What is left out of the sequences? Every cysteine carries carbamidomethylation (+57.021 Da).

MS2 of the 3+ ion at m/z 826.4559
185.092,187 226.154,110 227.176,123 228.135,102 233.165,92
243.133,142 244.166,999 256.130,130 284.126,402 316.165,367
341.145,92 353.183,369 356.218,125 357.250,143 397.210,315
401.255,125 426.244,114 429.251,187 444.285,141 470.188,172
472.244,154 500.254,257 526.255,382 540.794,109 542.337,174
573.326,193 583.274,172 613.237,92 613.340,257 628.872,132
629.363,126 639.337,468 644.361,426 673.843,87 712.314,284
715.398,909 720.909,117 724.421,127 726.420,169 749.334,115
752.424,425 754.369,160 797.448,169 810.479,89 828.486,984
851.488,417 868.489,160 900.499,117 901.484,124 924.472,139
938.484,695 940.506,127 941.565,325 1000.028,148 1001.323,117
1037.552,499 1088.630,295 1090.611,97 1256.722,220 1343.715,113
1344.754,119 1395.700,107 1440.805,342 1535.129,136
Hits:
1) ADPGELELIVPSPAFILAAESLPK (confidence 99%)
Molecular formula: C115H185N25O35
Explained intensity: 72%
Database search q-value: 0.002
Termini: one end was not made by the enzyme
Residues the ladder does not order: A1-P3, P11-S12, P13-A14, P23-K24
Fragment matches: 244.166: y2, 357.250: y3, 444.285: y4, 573.326: y5, 644.361: y6, 715.398: y7, 828.486: y8, 941.565: y9, 1088.630: y10, 1256.722: y12, 628.872: y12^2, 1440.805: y14, 720.909: y14^2, 284.126: b3, 341.145: b4, 470.188: b5, 583.274: b6, 712.314: b7, 938.484: b9, 1037.552: b10, 226.154: y2-H2O, 810.479: y8-H2O, 256.130: a3, 185.092: internal-PS, 227.176: internal-LI, 243.133: internal-EL, 316.165: internal-PAF, 353.183: internal-PSPA, 356.218: internal-LEL, 397.210: internal-PGEL, 429.251: internal-PAFI, 500.254: internal-PSPAF, 526.255: internal-PGELE, 542.337: internal-PAFIL, 639.337: internal-PGELEL

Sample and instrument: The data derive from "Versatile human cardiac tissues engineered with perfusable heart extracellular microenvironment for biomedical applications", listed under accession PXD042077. The sample was sourced from Sus scrofa domesticus. Recorded for this sample: material: decellularized heart extracellular matrix hydrogel. The enzyme used for digestion was trypsin. Spectra were recorded on Q Exactive HF using HCD fragmentation.